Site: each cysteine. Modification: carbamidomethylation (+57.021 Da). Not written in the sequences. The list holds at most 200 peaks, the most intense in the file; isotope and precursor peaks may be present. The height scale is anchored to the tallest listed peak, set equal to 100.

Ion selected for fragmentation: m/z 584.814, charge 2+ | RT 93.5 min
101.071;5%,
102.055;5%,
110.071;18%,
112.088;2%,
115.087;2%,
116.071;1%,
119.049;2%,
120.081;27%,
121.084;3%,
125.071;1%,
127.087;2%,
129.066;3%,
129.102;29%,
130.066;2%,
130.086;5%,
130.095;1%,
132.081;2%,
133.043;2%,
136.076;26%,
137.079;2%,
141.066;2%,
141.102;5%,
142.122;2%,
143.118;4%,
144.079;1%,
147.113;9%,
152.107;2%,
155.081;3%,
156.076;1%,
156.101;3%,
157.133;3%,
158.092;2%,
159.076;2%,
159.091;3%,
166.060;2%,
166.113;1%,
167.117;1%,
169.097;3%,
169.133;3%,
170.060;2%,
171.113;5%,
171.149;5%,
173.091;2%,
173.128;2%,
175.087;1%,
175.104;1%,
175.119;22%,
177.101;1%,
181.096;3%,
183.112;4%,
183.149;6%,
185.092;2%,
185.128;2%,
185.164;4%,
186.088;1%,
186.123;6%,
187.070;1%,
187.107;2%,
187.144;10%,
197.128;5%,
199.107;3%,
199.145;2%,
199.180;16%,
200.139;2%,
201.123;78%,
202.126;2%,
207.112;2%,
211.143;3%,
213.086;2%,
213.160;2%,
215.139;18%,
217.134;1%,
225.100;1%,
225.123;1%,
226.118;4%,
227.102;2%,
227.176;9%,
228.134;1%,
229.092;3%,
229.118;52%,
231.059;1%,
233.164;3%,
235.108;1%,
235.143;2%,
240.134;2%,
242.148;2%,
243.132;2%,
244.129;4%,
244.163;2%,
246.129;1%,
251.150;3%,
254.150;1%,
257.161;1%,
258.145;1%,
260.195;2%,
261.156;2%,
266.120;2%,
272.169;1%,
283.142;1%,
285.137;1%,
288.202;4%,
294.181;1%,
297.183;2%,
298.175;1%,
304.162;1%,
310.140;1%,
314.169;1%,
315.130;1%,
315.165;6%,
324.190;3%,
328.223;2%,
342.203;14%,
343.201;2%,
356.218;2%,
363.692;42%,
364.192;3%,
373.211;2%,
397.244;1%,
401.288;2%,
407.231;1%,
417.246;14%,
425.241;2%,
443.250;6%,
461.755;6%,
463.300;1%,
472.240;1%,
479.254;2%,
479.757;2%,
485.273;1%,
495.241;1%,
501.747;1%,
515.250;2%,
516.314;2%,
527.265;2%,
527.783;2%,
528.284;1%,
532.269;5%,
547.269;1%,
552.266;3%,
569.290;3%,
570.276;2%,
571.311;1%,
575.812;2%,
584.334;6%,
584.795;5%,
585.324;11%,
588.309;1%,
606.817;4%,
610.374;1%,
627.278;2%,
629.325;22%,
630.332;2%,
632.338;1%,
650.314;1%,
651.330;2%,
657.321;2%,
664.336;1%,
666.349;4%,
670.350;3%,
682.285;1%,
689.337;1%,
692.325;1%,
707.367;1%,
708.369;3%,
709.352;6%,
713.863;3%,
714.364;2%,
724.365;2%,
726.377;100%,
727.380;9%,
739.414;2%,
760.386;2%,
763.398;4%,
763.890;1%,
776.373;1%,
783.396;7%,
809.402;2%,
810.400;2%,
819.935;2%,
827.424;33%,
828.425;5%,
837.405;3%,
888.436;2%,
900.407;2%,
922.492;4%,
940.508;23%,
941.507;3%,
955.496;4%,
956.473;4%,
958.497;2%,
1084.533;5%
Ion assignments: 175.12 y1, 304.16 y2, 417.25 y3, 532.27 y4, 629.33 y5, 315.17 y5^2+, 726.38 y6, 363.69 y6^2+, 827.42 y7, 940.51 y8, 229.12 b2, 342.20 b3, 443.25 b4, 158.09 y1-NH3, 515.25 y4-NH3, 708.37 y6-H2O, 709.35 y6-NH3, 810.40 y7-NH3, 922.49 y8-H2O, 461.76 y8-H2O^2+, 324.19 b3-H2O, 425.24 b4-H2O, 201.12 a2, 575.81 parent-H2O^2+, 171.11 int(TP-CO), 181.10 int(TP-H2O), 185.09 int(PD-CO), 187.14 int(LT-CO), 197.13 int(LT-H2O), 199.11 int(TP), 199.18 int(IL-CO), 213.09 int(PD), 215.14 int(LT), 225.12 int(LE-H2O), 227.18 int(IL), 243.13 int(LE), 310.14 int(PPD), 328.22 int(ILT), 552.27 int(PPDLE), 102.06 E immonium, 112.09 R-NH3 immonium, 202.13 a2 13C, 364.19 y6^2+ 13C, 630.33 y5 13C, 727.38 y6 13C, 828.43 y7 13C, 941.51 y8 13C
Best candidate: DILTPPDLER
Posterior probability: 0.99
Modified residues: none | Elemental formula: C51H85N13O18 | Intensity explained: 57% | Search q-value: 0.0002 | From protein: Pyridine nucleotide-disulfide oxidoreductase domain-containing protein 2 (Pyroxd2, Q3U4I7) | Position in protein: 502-511 | Protein's organism: Mus musculus | Residues whose order the peaks leave open: D1-I2

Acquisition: Taxon: Mus musculus. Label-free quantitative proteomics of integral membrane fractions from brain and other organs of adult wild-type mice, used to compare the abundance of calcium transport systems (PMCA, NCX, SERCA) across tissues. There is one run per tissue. The sample: genotype: wild type; material: kidney; extract: integral membrane fraction (carbonate-extracted); time: adult. The sample was digested using trypsin.